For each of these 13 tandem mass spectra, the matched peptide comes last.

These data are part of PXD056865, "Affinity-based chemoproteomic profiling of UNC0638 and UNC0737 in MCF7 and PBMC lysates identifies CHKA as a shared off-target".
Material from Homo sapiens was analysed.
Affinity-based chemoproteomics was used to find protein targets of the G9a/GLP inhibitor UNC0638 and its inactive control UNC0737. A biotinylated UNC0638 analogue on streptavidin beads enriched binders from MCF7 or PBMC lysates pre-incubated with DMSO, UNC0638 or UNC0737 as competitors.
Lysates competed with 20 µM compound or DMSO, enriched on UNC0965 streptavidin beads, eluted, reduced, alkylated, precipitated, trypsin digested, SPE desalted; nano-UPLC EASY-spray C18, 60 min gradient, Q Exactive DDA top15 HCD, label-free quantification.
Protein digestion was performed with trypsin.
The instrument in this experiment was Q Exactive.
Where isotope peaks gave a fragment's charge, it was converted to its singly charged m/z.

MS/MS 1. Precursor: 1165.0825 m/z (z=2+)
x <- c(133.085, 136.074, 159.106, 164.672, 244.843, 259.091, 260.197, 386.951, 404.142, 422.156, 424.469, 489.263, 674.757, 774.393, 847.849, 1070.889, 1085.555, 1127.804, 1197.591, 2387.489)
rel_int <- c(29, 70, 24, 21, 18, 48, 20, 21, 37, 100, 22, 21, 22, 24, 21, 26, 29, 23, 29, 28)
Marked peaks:
422.16	b3+
136.07	imm Y
259.09	b2+
404.14	b3-H2O+
774.39	y7+
489.26	y4+
260.20	y2+
Matches:
1) EEYVLNDIGVIFYGEVNDIK, probability 90%
Mods: none; Elemental formula: C107H161N23O35; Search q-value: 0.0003; Observed mass: 2328.150 Da

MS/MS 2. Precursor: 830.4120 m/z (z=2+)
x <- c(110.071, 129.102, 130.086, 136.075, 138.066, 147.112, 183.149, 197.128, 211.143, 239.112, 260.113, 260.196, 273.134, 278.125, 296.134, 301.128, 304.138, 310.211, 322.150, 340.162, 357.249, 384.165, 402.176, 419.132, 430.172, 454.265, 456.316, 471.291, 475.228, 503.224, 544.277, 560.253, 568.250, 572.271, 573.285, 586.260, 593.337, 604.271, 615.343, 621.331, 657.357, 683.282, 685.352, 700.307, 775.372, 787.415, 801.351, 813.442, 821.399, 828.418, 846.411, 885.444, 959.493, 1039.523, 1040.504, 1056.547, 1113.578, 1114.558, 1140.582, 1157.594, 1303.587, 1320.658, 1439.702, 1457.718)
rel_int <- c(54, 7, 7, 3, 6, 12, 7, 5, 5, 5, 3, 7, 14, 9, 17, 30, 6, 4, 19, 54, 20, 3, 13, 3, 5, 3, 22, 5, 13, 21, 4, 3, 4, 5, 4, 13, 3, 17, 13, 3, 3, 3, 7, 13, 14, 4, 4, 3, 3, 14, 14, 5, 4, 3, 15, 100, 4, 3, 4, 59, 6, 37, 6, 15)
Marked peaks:
1056.55	y10+
1157.59	y11+
340.16	b3+
110.07	imm H
1320.66	y12+
301.13	HY internal
503.22	b4+
357.25	y3+
322.15	b3-H2O+
604.27	b5+
1457.72	y13+
846.41	y8+
775.37	y7+
273.13	HY-CO internal
615.34	y6+
586.26	b5-H2O+
402.18	THY internal
475.23	a4+
147.11	y1+
183.15	PL-CO internal
129.10	y1-H2O+
260.20	y2+
130.09	y1-NH3+
1439.70	y13-H2O+
211.14	PL internal
239.11	TH internal
471.29	y4+
885.44	b8+
959.49	y9+
821.40	prec-H2O++
419.13	C(+57.02)GSN internal
1039.52	y10-NH3+
136.08	imm Y
384.17	THY-H2O internal
454.27	y4-NH3+
Matches:
1) TTHYTPLAC(+57.02)GSNPLK, probability 99%
Mods: carbamidomethylation on C9; Elemental formula: C72H114N20O23S; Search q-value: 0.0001; Observed mass: 1658.809 Da

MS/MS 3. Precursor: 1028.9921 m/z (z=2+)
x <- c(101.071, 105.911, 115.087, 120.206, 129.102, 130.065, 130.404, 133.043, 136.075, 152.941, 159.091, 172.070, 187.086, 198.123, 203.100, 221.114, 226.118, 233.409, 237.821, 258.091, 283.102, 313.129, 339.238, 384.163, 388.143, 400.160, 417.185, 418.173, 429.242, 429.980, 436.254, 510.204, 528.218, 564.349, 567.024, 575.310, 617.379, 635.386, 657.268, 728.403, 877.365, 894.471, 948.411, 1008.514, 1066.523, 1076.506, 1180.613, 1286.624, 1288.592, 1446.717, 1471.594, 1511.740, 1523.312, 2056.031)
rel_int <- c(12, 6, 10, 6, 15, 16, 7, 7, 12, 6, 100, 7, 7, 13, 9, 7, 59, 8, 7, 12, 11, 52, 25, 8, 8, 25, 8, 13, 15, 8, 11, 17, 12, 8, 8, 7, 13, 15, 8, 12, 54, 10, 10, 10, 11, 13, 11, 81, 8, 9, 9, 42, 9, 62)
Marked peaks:
159.09	imm W
226.12	QP internal
877.37	y8+
313.13	b3-H2O+
1511.74	y14+
339.24	PLK internal
400.16	b4-H2O+
635.39	PQPLKA internal
418.17	b4+
198.12	QP-CO internal
1076.51	y10+
258.09	PC(+57.02) internal
101.07	imm Q
528.22	b5-H2O+
1180.61	b11+
436.25	PQPL internal
948.41	y9+
203.10	y2-H2O+
657.27	PC(+57.02)LNGD internal
564.35	PQPLK internal
133.04	imm C(cam)
172.07	NG internal
221.11	y2+
Matches:
1) GSWSQPQPLKAPC(+57.02)LNGDTT, probability 90%
Mods: carbamidomethylation on C13; Elemental formula: C88H137N25O30S; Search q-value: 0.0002; Observed mass: 2055.970 Da

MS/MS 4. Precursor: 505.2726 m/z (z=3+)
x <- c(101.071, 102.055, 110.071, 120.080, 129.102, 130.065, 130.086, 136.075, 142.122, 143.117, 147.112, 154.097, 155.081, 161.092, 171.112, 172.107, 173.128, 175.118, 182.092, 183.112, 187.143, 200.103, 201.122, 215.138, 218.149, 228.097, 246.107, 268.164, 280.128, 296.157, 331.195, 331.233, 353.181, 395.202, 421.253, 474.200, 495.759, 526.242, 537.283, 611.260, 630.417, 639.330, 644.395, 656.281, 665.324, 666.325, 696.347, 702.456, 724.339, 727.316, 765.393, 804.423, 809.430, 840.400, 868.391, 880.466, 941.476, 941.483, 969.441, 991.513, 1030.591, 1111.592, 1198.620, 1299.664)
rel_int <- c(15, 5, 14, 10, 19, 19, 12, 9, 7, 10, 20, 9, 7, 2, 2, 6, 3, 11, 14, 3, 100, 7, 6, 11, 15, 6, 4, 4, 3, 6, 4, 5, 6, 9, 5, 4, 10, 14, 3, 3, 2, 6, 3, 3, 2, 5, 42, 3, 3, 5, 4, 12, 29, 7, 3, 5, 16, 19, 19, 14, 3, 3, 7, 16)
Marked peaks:
187.14	a2+
147.11	y1+
129.10	y1-H2O+
941.48	y8+
1299.66	y12+
218.15	y2+
110.07	imm H
804.42	y7+
130.09	y1-NH3+
215.14	b2+
395.20	SGIH internal
1198.62	y11+
228.10	TSG-H2O internal
201.12	y2-NH3+
102.06	imm E
331.23	y3+
246.11	TSG internal
474.20	C(+57.02)ALE internal
644.40	y6+
1111.59	y10+
Matches:
1) TITSGIHC(+57.02)ALEIAK, probability 99%
Mods: carbamidomethylation on C8; Elemental formula: C65H112N18O21S; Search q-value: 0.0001; Observed mass: 1512.796 Da

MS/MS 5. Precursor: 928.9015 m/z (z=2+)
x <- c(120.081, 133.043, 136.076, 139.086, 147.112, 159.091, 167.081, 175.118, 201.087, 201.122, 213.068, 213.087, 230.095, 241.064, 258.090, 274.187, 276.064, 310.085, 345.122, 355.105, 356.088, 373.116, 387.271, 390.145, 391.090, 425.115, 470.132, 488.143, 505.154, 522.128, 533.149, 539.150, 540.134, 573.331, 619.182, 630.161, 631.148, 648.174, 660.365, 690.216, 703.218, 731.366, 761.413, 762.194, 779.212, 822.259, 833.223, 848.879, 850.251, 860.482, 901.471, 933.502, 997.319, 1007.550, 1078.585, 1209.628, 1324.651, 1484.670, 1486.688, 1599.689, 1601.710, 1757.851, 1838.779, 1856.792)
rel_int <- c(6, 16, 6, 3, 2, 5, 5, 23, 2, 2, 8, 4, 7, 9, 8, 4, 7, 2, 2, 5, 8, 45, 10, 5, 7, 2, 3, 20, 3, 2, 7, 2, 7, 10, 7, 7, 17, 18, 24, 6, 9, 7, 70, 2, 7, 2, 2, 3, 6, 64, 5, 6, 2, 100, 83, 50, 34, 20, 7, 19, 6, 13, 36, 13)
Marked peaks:
1007.55	y9+
1078.59	y10+
761.41	y7+
860.48	y8+
1209.63	y11+
373.12	b3+
1324.65	y12+
660.37	y6+
175.12	y1+
1484.67	y13+
488.14	PDC(+57.02)D internal
648.17	b5+
133.04	a1+
1856.79	prec+
387.27	y3+
573.33	y5+
258.09	b2+
630.16	b5-H2O+
779.21	b6+
230.10	a2+
276.06	DC(+57.02) internal
619.18	PDC(+57.02)DM internal
533.15	b4+
391.09	DC(+57.02)D internal
690.22	PDC(+57.02)DMA internal
120.08	imm F
850.25	b7+
355.11	b3-H2O+
274.19	y2+
213.09	PD internal
505.15	a4+
848.88	y15++
201.12	VT internal
822.26	a7+
522.13	DC(+57.02)DM internal
997.32	b8+
345.12	a3+
Matches:
1) C(+57.02)PDC(+57.02)DMAFVTSGELVR, probability 99%
Mods: carbamidomethylation on C1 and carbamidomethylation on C4; Elemental formula: C76H121N21O27S3; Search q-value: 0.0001; Observed mass: 1855.788 Da

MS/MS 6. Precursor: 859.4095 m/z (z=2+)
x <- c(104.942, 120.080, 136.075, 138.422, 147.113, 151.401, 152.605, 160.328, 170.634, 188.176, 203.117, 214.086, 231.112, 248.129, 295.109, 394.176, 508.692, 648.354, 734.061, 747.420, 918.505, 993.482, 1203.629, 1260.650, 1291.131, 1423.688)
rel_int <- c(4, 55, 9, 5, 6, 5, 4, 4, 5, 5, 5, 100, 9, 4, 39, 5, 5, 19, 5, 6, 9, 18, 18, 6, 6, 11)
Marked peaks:
120.08	imm F
295.11	b2+
648.35	y6+
1203.63	y11+
993.48	y9+
1423.69	y13+
231.11	b2-CH4SO+
136.08	imm Y
1260.65	y12+
147.11	y1+
747.42	y7+
394.18	b3-CH4SO+
Matches:
1) FM(+15.99)YGPLDMVTLTGEK, probability 99%
Mods: oxidation on M2; Elemental formula: C77H120N16O24S2; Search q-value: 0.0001; Observed mass: 1716.804 Da

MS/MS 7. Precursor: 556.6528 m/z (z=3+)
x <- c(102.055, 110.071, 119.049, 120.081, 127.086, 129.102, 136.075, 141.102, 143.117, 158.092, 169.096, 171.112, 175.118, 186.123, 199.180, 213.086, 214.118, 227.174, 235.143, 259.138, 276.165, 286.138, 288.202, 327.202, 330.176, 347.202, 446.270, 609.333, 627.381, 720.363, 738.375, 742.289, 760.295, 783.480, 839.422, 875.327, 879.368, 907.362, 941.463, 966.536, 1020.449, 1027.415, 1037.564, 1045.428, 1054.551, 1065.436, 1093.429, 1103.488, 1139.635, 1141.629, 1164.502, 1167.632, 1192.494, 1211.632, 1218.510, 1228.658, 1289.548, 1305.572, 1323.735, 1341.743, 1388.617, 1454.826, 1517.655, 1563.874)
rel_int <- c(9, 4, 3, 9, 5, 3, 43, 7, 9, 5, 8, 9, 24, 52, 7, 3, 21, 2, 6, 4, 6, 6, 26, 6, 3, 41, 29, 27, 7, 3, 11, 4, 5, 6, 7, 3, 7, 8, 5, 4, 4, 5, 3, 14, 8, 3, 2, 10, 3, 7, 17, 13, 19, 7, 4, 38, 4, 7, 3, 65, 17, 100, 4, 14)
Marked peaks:
1454.83	y13+
1341.74	y12+
186.12	a2+
1228.66	y11+
288.20	y2+
175.12	y1+
214.12	b2+
102.06	imm E
1141.63	y10+
1211.63	y11-NH3+
627.38	y5+
199.18	II-CO internal
783.48	y6+
327.20	b3+
158.09	y1-NH3+
966.54	y8-NH3+
1323.74	y12-H2O+
1037.56	y9-NH3+
227.17	II internal
Matches:
1) NVIISSAAERPLEIR, probability 99%
Mods: none; Elemental formula: C72H126N22O23; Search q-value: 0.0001; Observed mass: 1666.937 Da

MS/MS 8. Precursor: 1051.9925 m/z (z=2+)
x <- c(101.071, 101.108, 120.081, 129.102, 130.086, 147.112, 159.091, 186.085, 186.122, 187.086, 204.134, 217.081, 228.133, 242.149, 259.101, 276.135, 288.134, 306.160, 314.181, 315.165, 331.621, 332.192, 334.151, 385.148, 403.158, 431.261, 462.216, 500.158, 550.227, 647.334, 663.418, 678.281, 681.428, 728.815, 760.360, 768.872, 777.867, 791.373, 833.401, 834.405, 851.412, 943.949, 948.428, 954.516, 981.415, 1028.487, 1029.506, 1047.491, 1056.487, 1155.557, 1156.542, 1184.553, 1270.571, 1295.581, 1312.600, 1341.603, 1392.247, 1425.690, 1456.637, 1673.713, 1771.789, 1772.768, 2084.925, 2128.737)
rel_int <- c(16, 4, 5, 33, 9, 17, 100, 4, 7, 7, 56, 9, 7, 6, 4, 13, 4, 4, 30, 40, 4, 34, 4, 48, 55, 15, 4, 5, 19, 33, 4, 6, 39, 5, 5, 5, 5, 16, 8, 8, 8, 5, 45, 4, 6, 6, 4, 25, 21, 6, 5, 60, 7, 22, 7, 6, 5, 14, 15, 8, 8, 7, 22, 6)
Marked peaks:
159.09	imm W
1184.55	y11+
204.13	y2+
403.16	b3+
385.15	b3-H2O+
948.43	y9+
315.17	y3-NH3+
332.19	y3+
129.10	y1-H2O+
647.33	y6+
314.18	y3-H2O+
1047.49	y10+
1295.58	y12-NH3+
1056.49	b8+
550.23	b4+
147.11	y1+
101.07	imm Q
791.37	b6+
1456.64	b12+
431.26	y4+
1425.69	y13+
276.14	FQ internal
217.08	b2+
130.09	y1-NH3+
1771.79	b15+
834.41	y8+ isotope
833.40	y8+
228.13	VQ internal
186.12	y2-H2O+
1312.60	y12+
1270.57	b10+
1341.60	b11+
1155.56	b9+
1028.49	a8+
242.15	QL internal
678.28	b5+
120.08	imm F
943.95	y16++
768.87	y14-NH3++
728.82	b12++
288.13	TW internal
334.15	WF internal
101.11	imm K
306.16	WF-CO internal
186.09	QG internal
Matches:
1) DTWFQLQHVDADSEVQGK, probability 99%
Mods: none; Elemental formula: C92H135N25O32; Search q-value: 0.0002; Observed mass: 2101.970 Da

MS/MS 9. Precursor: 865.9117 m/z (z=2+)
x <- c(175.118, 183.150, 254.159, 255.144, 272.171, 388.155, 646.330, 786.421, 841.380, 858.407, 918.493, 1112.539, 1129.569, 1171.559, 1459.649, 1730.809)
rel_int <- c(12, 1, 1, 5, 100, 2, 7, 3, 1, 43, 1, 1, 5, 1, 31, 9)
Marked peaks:
272.17	y2+
1459.65	b12+
175.12	y1+
1730.81	prec+
1129.57	y9+
255.14	y2-NH3+
388.16	b3+
254.16	y2-H2O+
1112.54	y9-NH3+
Matches:
1) (+42.01)-MDVVDPDIFNRDPR, probability 90%
Mods: acetylation on the N-terminus; Elemental formula: C74H115N21O25S; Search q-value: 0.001; Observed mass: 1729.809 Da

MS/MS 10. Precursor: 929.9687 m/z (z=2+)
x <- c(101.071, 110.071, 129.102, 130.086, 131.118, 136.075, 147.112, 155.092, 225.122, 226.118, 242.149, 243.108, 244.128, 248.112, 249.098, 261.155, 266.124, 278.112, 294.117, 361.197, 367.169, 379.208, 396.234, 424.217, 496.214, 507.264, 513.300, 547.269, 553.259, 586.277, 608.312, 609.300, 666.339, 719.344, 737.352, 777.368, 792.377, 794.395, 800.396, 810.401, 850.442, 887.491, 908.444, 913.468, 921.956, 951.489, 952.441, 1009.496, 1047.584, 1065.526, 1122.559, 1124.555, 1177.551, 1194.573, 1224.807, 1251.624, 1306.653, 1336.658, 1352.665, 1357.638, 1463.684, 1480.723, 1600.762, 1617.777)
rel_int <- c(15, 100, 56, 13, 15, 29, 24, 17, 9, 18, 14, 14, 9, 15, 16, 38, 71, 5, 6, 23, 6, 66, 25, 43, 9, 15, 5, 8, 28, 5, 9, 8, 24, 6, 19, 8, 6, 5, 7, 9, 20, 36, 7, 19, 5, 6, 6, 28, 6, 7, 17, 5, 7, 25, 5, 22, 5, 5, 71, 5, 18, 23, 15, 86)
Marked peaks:
110.07	imm H
1617.78	y13+
266.12	QH internal
1352.67	y11+
379.21	b3+
129.10	y1-H2O+
424.22	y3+
261.16	y2+
136.08	imm Y
553.26	y4+
1009.50	y8+
666.34	y5+
147.11	y1+
1480.72	y12+
361.20	b3-H2O+
1251.62	y10+
850.44	b7+
737.35	b6+
1463.68	y12-NH3+
101.07	imm Q
507.26	b4+
1600.76	y13-NH3+
243.11	NQ internal
242.15	b2+
130.09	y1-NH3+
496.21	HQTE internal
244.13	y2-NH3+
225.12	b2-NH3+
608.31	b5+
777.37	y6-NH3+
1065.53	b9+
908.44	y7+
800.40	y13-H2O++
951.49	b8+
719.34	b6-H2O+
367.17	HQT internal
278.11	YN internal
794.40	y6+
Matches:
1) LQHQTELTNQLEYNK, probability 99%
Mods: none; Elemental formula: C80H127N23O28; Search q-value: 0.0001; Observed mass: 1857.923 Da

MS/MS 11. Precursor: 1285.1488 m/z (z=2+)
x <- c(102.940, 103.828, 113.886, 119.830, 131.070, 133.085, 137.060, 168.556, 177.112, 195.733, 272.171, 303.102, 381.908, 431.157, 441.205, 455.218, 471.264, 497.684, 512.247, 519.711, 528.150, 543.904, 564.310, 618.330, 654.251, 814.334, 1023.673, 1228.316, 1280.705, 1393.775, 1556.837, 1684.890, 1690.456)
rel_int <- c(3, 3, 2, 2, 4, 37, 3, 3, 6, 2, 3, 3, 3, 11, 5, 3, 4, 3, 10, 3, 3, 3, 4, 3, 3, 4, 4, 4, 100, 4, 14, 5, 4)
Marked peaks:
1280.71	y11+
1556.84	y13+
431.16	b4+
1684.89	y15+
564.31	PPLQQ internal
1393.78	y12+
814.33	b9+
471.26	y4+
272.17	y2+
654.25	b7-H2O+
618.33	y5+
455.22	PSGAAA internal
303.10	b2+
Matches:
1) (+42.01)-MEAGPSGAAAGAYLPPLQQVFQAPR, probability 90%
Mods: acetylation on the N-terminus; Elemental formula: C115H177N31O34S; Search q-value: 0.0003; Observed mass: 2568.283 Da

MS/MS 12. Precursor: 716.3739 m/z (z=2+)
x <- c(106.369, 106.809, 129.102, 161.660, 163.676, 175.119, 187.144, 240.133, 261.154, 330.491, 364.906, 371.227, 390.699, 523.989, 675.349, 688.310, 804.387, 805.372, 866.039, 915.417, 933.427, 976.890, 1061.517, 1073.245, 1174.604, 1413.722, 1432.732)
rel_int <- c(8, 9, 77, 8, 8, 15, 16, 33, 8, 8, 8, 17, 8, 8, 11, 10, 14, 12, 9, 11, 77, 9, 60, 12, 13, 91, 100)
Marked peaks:
933.43	y8+
1061.52	y9+
240.13	b2-H2O+
371.23	b3+
175.12	y1+
804.39	y7+
1174.60	y10+
675.35	y6+
915.42	y8-H2O+
Matches:
1) EKLKEEENTVGR, probability 99%
Mods: none; Elemental formula: C59H102N18O23; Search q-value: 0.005; Observed mass: 1430.733 Da

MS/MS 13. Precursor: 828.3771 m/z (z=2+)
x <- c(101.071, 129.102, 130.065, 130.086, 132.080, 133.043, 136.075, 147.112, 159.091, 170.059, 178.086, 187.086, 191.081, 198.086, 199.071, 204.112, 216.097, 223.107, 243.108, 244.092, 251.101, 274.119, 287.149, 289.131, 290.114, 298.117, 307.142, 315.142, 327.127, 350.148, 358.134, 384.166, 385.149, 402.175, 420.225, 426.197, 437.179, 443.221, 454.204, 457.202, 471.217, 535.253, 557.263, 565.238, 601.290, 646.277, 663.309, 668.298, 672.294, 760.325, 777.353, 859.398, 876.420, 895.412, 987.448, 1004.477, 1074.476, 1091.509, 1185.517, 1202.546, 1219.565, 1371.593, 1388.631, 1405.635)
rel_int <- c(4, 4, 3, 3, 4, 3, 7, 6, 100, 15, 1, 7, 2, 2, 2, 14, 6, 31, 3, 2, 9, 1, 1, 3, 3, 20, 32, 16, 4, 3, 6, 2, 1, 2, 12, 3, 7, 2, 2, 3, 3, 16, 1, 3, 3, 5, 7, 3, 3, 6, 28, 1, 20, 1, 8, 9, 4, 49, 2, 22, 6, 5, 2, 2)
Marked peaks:
159.09	imm W
1091.51	y9+
307.14	y2+
223.11	a2+
777.35	y6+
1202.55	y10-NH3+
876.42	y7+
315.14	WQ internal
535.25	y4+
420.23	y3+
251.10	b2+
1004.48	y8+
987.45	y8-NH3+
437.18	b3+
136.08	imm Y
663.31	y5+
358.13	NQD internal
760.33	y6-NH3+
147.11	y1+
1219.57	y10+
216.10	QS internal
646.28	y5-NH3+
129.10	y1-H2O+
1074.48	y9-NH3+
101.07	imm Q
130.09	y1-NH3+
289.13	y2-H2O+
457.20	VNQD internal
350.15	YW internal
471.22	NQDI internal
565.24	b4+
133.04	imm C(cam)
243.11	NQ internal
290.11	y2-NH3+
384.17	WQS-H2O internal
1405.64	y11+
402.18	WQS internal
443.22	QSQV internal
198.09	QS-H2O internal
244.09	QD internal
859.40	y7-NH3+
274.12	IC(+57.02) internal
287.15	WQ-CO internal
Matches:
1) SYWQSQVNQDIC(+57.02)K, probability 99%
Mods: carbamidomethylation on C12; Elemental formula: C71H106N20O24S; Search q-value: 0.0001; Observed mass: 1654.740 Da